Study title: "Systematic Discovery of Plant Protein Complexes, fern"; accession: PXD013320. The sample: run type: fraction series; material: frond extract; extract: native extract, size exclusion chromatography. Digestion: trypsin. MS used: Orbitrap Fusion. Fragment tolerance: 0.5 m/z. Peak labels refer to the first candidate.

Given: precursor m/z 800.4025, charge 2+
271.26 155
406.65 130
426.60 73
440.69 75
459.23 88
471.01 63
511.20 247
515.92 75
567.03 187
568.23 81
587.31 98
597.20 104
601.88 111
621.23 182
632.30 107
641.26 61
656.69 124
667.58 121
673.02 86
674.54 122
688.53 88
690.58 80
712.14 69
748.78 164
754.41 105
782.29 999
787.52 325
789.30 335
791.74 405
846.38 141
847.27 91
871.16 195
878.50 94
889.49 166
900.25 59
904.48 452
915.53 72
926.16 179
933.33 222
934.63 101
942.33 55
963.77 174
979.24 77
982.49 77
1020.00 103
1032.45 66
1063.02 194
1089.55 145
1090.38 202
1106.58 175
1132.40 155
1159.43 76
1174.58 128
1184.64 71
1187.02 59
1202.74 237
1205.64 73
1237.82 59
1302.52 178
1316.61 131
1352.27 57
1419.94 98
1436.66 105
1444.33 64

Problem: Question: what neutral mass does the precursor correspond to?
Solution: In daltons, 1598.790, from (m/z − 1.00728) × 2.

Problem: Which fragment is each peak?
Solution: 791.74 precursor-H2O 2+ | 789.30 y7 | 511.20 b6 | 1202.74 y12 | 933.33 y9 | 271.26 a4 | 1089.55 y11 | 846.38 y8 | 1316.61 b15 | 667.58 b8 | 601.88 y12 2+ | 754.41 b9 | 587.31 y5 | 847.27 y8 iso1 | 915.53 y9-H2O | 1184.64 y12-H2O | 1032.45 y10

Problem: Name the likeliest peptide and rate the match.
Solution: AGAVVIGVSGDSSESHK
Certainty: confident, 99%